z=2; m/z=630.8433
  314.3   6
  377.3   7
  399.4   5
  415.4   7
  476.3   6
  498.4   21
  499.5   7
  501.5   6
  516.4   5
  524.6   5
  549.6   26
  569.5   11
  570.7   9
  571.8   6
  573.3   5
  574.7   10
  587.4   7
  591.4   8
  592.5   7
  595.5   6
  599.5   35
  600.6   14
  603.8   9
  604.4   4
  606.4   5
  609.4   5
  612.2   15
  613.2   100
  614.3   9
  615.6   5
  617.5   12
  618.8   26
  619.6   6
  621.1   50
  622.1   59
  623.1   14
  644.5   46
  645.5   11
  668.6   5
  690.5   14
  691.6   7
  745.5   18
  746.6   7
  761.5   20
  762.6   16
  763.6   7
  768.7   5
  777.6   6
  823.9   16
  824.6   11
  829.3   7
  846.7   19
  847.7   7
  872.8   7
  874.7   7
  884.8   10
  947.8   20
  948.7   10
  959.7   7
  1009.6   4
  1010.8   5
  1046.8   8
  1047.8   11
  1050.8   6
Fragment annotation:
- 377.3: y3
- 476.3: y4
- 644.5: y6
- 745.5: y7
- 846.7: y8
- 947.8: y9
- 1046.8: y10
- 574.7: y11 2+
- 314.3: b3
- 415.4: b4
- 516.4: b5
- 617.5: b6
- 884.8: b9
- 498.4: b5-H2O
- 599.5: b6-H2O
- 622.1: parent-H2O 2+
- 499.5: b5-H2O iso1
- 600.6: b6-H2O iso1
- 645.5: y6 iso1
- 746.6: y7 iso1
- 847.7: y8 iso1
- 948.7: y9 iso1
Top candidate: [Acetyl]-ATVTTTPAVTTR
Reliability: 0.99
Mass error: -0.1 ppm | Intensity explained: 41% | Observed mass: 1259.672 Da | Residues the ladder does not order: P7-A8, T10-R12

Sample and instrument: organism=Selaginella moellendorffii. Sample details: run type: fraction series; material: green tissue; extract: native protein extract, size exclusion chromatography; fraction: SEC fraction 05. Digestion protease: trypsin. The spectra were recorded on Orbitrap Fusion Lumos. Fragment masses are of low resolution, good to about 0.5 m/z.